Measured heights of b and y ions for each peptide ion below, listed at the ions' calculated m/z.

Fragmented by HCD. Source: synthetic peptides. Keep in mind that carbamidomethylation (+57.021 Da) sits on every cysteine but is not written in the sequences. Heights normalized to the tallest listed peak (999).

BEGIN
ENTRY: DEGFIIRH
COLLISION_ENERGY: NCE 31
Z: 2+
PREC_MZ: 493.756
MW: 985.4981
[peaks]
• 156.0768	200 (y1)
• 245.0768	519 (b2)
• 269.6766	70 (y4++)
• 302.0983	480 (b3)
• 312.1779	230 (y2)
• 343.2108	60 (y5++)
• 371.7216	90 (y6++)
• 425.2619	500 (y3)
• 449.1667	130 (b4)
• 538.3460	749 (y4)
• 685.4144	260 (y5)
• 742.4359	999 (y6)
• 831.4359	80 (b7)
END

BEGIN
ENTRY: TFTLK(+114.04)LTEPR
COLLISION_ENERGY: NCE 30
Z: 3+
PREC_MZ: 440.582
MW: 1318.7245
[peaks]
• 136.5895	10 (y2++)
• 175.1190	110 (y1)
• 249.1234	330 (b2)
• 251.6346	20 (y4++)
• 272.1717	999 (y2)
• 350.1711	120 (b3)
• 353.2001	20 (b5++)
• 401.2143	210 (y3)
• 429.2456	210 (y6++)
• 463.2551	30 (b4)
• 485.7876	80 (y7++)
• 502.2620	909 (y4)
• 536.3115	40 (y8++)
• 615.3461	779 (y5)
• 705.3930	40 (b5)
• 857.4839	340 (y6)
• 970.5680	30 (y7)
END

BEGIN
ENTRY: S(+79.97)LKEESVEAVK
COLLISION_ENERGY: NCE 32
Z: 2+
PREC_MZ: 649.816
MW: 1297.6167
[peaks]
• 147.1128	440 (y1)
• 246.1812	140 (y2)
• 317.2183	130 (y3)
• 427.1888	40 (b7++)
• 446.2609	100 (y4)
• 509.7744	260 (y9++)
• 566.3164	50 (y10++)
• 632.3614	170 (y6)
• 754.3019	50 (b6)
• 761.4039	200 (y7)
• 890.4465	999 (y8)
• 1018.5415	100 (y9)
END

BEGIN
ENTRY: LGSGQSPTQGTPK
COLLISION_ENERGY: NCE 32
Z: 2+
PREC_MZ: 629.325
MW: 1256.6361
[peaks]
• 147.1128	50 (y1)
• 171.1128	320 (b2)
• 244.1656	659 (y2)
• 258.1448	150 (b3)
• 315.1663	60 (b4)
• 345.2133	70 (y3)
• 364.7005	70 (y7++)
• 402.2347	160 (y4)
• 443.2249	90 (b5)
• 472.2458	30 (y9++)
• 500.7565	20 (y10++)
• 530.2933	80 (y5)
• 544.2725	40 (y11++)
• 572.7833	40 (y12++)
• 631.3409	70 (y6)
• 728.3937	999 (y7)
• 815.4258	919 (y8)
• 856.4159	10 (b9)
• 943.4843	110 (y9)
• 1000.5058	210 (y10)
• 1014.4850	20 (b11)
• 1087.5378	100 (y11)
• 1144.5593	150 (y12)
END

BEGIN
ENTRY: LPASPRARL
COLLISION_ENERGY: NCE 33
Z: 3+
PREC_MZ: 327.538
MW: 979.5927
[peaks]
• 132.1019	20 (y1)
• 211.1441	20 (b2)
• 306.7007	110 (y5++)
• 350.2166	190 (y6++)
• 359.2401	70 (y3)
• 369.2133	100 (b4)
• 385.7352	999 (y7++)
• 425.2563	40 (b8++)
• 434.2616	809 (y8++)
• 612.3940	30 (y5)
• 699.4260	20 (y6)
• 770.4631	20 (y7)
END

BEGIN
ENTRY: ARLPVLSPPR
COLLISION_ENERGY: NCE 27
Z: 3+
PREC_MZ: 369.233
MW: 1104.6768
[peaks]
• 175.1190	160 (y1)
• 185.1159	140 (y3++)
• 219.6448	60 (b4++)
• 228.1455	60 (b2)
• 228.6319	60 (y4++)
• 269.1790	20 (b5++)
• 272.1717	160 (y2)
• 285.1739	10 (y5++)
• 325.7210	20 (b6++)
• 341.2296	589 (b3)
• 369.2245	989 (y3)
• 438.2823	30 (b4)
• 456.2565	899 (y4)
• 537.3508	999 (b5)
• 569.3406	410 (y5)
• 650.4348	250 (b6)
• 668.4090	10 (y6)
• 737.4669	30 (b7)
END

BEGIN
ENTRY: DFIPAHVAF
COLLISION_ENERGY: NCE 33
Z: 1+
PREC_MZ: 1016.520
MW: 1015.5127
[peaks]
• 166.0863	50 (y1)
• 263.1026	639 (b2)
• 376.1867	410 (b3)
• 473.2507	659 (y4)
• 544.2878	170 (y5)
• 641.3406	919 (y6)
• 681.3355	999 (b6)
• 754.4246	60 (y7)
• 780.4039	470 (b7)
• 851.4410	140 (b8)
END

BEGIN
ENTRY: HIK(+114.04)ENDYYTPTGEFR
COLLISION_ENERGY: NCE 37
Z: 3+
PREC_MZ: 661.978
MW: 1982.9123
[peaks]
• 175.1190	160 (y1)
• 251.1503	160 (b2)
• 322.1874	140 (y2)
• 353.6796	130 (y6++)
• 404.2034	20 (y7++)
• 426.2039	20 (b6++)
• 451.2299	20 (y3)
• 485.7351	50 (y8++)
• 493.2881	30 (b3)
• 508.2514	190 (y4)
• 609.2991	340 (y5)
• 622.3307	50 (b4)
• 706.3519	999 (y6)
• 736.3737	40 (b5)
• 807.3995	230 (y7)
• 851.4006	150 (b6)
• 970.4629	130 (y8)
• 1014.4639	100 (b7)
• 1133.5262	30 (y9)
END

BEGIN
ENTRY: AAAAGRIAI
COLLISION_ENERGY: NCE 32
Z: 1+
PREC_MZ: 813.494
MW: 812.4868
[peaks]
• 143.0815	70 (b2)
• 214.1186	390 (b3)
• 285.1557	280 (b4)
• 342.1772	130 (b5)
• 498.2783	999 (b6)
• 529.3456	110 (y5)
• 600.3828	80 (y6)
• 611.3624	200 (b7)
• 671.4199	70 (y7)
• 682.3995	280 (b8)
END